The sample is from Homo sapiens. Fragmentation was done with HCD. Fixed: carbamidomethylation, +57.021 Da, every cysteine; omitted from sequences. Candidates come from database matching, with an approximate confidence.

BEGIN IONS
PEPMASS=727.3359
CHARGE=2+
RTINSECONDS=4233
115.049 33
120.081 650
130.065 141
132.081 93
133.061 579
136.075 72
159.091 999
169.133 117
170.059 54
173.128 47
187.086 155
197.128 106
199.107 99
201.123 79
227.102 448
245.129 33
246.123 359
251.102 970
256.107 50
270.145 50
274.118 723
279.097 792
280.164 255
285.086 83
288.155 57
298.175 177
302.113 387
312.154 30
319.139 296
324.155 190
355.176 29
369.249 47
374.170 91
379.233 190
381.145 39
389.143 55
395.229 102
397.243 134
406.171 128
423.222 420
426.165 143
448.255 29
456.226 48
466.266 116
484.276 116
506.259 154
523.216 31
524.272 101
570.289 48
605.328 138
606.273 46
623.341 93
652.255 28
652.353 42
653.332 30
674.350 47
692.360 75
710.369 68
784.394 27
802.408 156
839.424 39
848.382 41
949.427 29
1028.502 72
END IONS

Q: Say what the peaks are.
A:
* 115.049 = y1-H2O
* 120.081 = immonium F
* 133.061 = y1
* 136.075 = immonium Y
* 159.091 = immonium W
* 169.133 = internal-PV-CO
* 173.128 = internal-VT-CO
* 197.128 = internal-PV
* 199.107 = internal-PE-CO
* 201.123 = internal-VT
* 227.102 = internal-PE
* 245.129 = internal-FP
* 246.123 = internal-SW-CO
* 251.102 = a2
* 256.107 = internal-SW-H2O
* 270.145 = internal-TVS-H2O
* 274.118 = internal-SW
* 279.097 = b2
* 280.164 = internal-PVT-H2O
* 288.155 = internal-TVS
* 298.175 = internal-PVT
* 302.113 = y2-NH3
* 319.139 = y2
* 324.155 = internal-PEP
* 374.170 = internal-FPE
* 389.143 = y3-NH3
* 397.243 = internal-PVTV
* 406.171 = y3
* 423.222 = internal-PEPV
* 426.165 = b3
* 484.276 = internal-PVTVS
* 523.216 = b4
* 524.272 = internal-PEPVT
* 623.341 = internal-PEPVTV
* 652.255 = b5
* 784.394 = y7-H2O
* 802.408 = y7
* 848.382 = b7
* 949.427 = b8
* 1028.502 = y9

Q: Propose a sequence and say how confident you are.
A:
1) DYFPEPVTVSWN | 0.99